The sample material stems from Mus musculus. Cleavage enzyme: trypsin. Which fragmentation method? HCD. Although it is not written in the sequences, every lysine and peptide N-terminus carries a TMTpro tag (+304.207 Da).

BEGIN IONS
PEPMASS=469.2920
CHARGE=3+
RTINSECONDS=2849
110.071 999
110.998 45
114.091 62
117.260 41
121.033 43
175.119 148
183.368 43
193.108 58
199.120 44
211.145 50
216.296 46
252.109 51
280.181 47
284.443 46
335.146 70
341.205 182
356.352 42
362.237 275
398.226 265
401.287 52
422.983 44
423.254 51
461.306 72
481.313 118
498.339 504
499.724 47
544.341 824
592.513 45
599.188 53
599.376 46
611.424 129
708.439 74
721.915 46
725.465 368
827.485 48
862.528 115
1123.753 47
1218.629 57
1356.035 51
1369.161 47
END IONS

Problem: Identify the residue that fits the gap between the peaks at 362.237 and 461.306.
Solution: The residue matching the gap of 99.069 is valine (V), residue mass 99.068.

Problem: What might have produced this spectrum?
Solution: GVT[Dehydrated]HNIPLLR (prob. 90%)

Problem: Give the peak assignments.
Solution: [(175.119, "y1"), (401.287, "y3"), (498.339, "y4"), (611.424, "y5"), (725.465, "y6"), (862.528, "y7"), (362.237, "b1"), (461.306, "b2"), (544.341, "b3"), (341.205, "b4^2"), (398.226, "b5^2"), (481.313, "y4-NH3"), (708.439, "y6-NH3"), (423.254, "y7-NH3^2"), (211.145, "internal IP"), (252.109, "internal HN"), (335.146, "internal T[Dehydrated]HN"), (110.071, "immonium H")]

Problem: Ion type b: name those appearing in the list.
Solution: b1, b2, b3, b4 and b5.